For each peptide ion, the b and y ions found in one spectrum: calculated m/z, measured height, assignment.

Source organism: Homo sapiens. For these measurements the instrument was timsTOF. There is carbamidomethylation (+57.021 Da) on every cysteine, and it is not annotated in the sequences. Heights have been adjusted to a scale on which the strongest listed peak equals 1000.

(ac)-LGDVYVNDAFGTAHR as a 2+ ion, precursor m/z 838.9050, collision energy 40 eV
1) "312.178","232" = y2
2) "328.150","805" = b3
3) "383.215","185" = y3
4) "427.219","625" = b4
5) "484.263","291" = y4
6) "541.284","257" = y5
7) "590.282","1000" = b5
8) "688.353","94" = y6
9) "689.350","384" = b6
10) "759.390","220" = y7
11) "803.393","152" = b7
12) "874.417","257" = y8
13) "918.420","327" = b8
14) "988.460","552" = y9
15) "989.457","263" = b9
16) "1087.528","485" = y10
17) "1136.526","60" = b10
18) "1250.591","168" = y11
19) "1464.687","121" = y13

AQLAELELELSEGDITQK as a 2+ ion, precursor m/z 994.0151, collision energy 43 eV
1) "376.219","396" = y3
2) "384.224","690" = b4
3) "489.303","906" = y4
4) "513.267","489" = b5
5) "604.330","676" = y5
6) "626.351","1000" = b6
7) "661.352","468" = y6
8) "755.393","475" = b7
9) "790.394","281" = y7
10) "868.477","281" = b8
11) "877.426","453" = y8
12) "990.510","187" = y9
13) "997.520","410" = b9
14) "1110.604","475" = b10
15) "1119.553","388" = y10
16) "1197.636","381" = b11
17) "1232.637","432" = y11
18) "1361.679","209" = y12
19) "1474.764","331" = y13
20) "1498.727","237" = b14
21) "1603.806","345" = y14
22) "1611.811","647" = b15

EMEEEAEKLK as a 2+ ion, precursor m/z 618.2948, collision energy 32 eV
1) "261.090","275" = b2
2) "388.292","171" = y3
3) "390.133","496" = b3
4) "517.334","221" = y4
5) "588.372","481" = y5
6) "717.414","1000" = y6
7) "846.457","287" = y7
8) "848.298","143" = b7
9) "975.499","419" = y8
10) "1089.477","244" = b9
11) "1106.540","112" = y9

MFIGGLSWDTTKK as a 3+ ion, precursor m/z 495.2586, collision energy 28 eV
1) "275.208","361" = y2
2) "433.224","639" = y7^2
3) "477.303","395" = y4
4) "546.788","767" = y10^2
5) "592.330","1000" = y5
6) "603.330","561" = y11^2
7) "619.327","278" = b6
8) "778.409","322" = y6
9) "865.441","222" = y7
10) "978.525","628" = y8
11) "1035.547","172" = y9
12) "1092.568","661" = y10

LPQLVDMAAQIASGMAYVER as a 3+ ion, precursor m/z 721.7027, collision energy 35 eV
1) "304.162","485" = y2
2) "339.203","257" = b3
3) "403.230","282" = y3
4) "548.776","461" = y10^2
5) "551.355","153" = b5
6) "566.293","415" = y4
7) "637.330","332" = y5
8) "666.382","390" = b6
9) "768.371","324" = y6
10) "797.423","149" = b7
11) "825.392","1000" = y7
12) "868.460","195" = b8
13) "912.424","585" = y8
14) "912.953","249" = y17^2
15) "939.497","336" = b9
16) "983.461","511" = y9
17) "1067.555","452" = b10
18) "1096.546","249" = y10

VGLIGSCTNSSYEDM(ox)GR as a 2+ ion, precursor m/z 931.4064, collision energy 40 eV
1) "270.181","608" = b3
2) "383.265","794" = b4
3) "440.287","451" = b5
4) "494.203","716" = y4
5) "623.245","471" = y5
6) "687.349","520" = b7
7) "786.309","902" = y6
8) "788.397","931" = b8
9) "873.341","471" = y7
10) "902.440","588" = b9
11) "960.373","343" = y8
12) "989.472","353" = b10
13) "1074.416","539" = y9
14) "1175.463","1000" = y10
15) "1239.567","657" = b12
16) "1335.494","392" = y11
17) "1368.610","657" = b13
18) "1479.547","608" = y13

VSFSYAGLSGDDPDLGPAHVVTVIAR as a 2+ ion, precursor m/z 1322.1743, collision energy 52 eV
1) "246.156","920" = y2
2) "658.425","779" = y6
3) "825.414","310" = b8
4) "1084.495","752" = b11
5) "1119.663","903" = y11
6) "1199.521","425" = b12
7) "1232.747","230" = y12
8) "1411.601","1000" = b14

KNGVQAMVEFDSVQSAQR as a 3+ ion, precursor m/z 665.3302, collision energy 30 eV
1) "303.178","759" = y2
2) "365.189","603" = b7^2
3) "388.206","1000" = y7^2
4) "414.723","633" = b8^2
5) "445.720","472" = y8^2
6) "461.247","719" = y4
7) "479.245","337" = b9^2
8) "519.254","513" = y9^2
9) "527.294","432" = b5
10) "552.779","824" = b10^2
11) "583.775","362" = y10^2
12) "589.305","417" = y5
13) "598.331","156" = b6
14) "610.292","422" = b11^2
15) "653.808","472" = b12^2
16) "688.374","387" = y6
17) "729.371","412" = b7
18) "775.406","477" = y7
19) "810.888","492" = b15^2
20) "828.440","422" = b8
21) "890.433","261" = y8
22) "957.482","613" = b9
23) "1037.501","502" = y9
24) "1104.551","261" = b10
25) "1166.544","462" = y10
26) "1265.612","261" = y11
27) "1306.610","156" = b12
28) "1405.678","407" = b13

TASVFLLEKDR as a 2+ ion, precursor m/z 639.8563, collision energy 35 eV
1) "260.124","489" = b3
2) "290.146","396" = y2
3) "359.193","316" = b4
4) "418.241","414" = y3
5) "506.261","333" = b5
6) "547.283","718" = y4
7) "619.345","339" = b6
8) "660.367","466" = y5
9) "773.452","747" = y6
10) "920.520","1000" = y7
11) "1019.588","316" = y8
12) "1106.620","839" = y9
13) "1177.658","437" = y10

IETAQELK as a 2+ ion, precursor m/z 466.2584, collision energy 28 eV
1) "243.134","603" = b2
2) "389.239","249" = y3
3) "517.298","400" = y4
4) "543.277","112" = b5
5) "588.335","373" = y5
6) "672.320","127" = b6
7) "689.383","1000" = y6
8) "818.425","576" = y7